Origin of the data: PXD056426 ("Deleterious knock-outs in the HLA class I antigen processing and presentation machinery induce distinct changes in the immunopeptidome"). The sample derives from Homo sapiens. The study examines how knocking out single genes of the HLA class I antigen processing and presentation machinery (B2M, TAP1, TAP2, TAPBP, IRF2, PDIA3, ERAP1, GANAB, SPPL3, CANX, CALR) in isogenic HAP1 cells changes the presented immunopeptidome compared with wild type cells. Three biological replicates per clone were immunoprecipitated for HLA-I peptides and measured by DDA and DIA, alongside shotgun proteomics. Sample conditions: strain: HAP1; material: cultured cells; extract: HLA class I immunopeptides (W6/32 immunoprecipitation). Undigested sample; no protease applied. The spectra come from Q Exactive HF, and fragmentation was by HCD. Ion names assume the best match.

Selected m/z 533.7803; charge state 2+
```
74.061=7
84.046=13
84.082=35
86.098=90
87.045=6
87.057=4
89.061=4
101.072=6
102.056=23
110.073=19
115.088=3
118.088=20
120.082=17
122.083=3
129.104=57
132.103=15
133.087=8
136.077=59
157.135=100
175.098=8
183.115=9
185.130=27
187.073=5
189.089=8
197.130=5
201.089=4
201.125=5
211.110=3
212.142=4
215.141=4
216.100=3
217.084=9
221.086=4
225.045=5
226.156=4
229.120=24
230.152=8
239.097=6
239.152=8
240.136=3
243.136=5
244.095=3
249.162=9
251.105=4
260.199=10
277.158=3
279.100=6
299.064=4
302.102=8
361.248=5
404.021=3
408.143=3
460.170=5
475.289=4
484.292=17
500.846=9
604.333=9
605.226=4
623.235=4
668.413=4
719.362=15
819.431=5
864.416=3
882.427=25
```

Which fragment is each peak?
y1 at 132.10 | y2 at 260.20 | y3 at 361.25 | y4 at 475.29 | y5 at 604.33 | y6 at 719.36 | y7 at 882.43 | b2 at 185.13 | y7-18 at 864.42 | a2 at 157.14 | TK-18 internal at 212.14 | NT internal at 216.10 | TK internal at 230.15 | EN internal at 244.10 | LY-28 internal at 249.16 | YD-28 internal at 251.11 | LY internal at 277.16 | YD internal at 279.10 | YDE internal at 408.14 | DENT internal at 460.17 | imm T at 74.06 | imm E-18 at 84.05 | imm K-17 at 84.08 | imm L/I at 86.10 | imm N at 87.06 | imm E at 102.06 | imm Y at 136.08

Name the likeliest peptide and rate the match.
{"ALYDENTKL": 0.95}

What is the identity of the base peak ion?
The signal at m/z 157.135 corresponds to a2, namely the first 2 residues (AL), charge 1+, minus CO.

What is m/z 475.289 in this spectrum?
m/z 475.289 is identified as y4, representing the last 4 residues (NTKL), charge 1+.

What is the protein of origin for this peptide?
Tyrosine-protein kinase JAK1 (JAK1, P23458), residues 79 to 87.

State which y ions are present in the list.
y1, y2, y3, y4, y5, y6 and y7.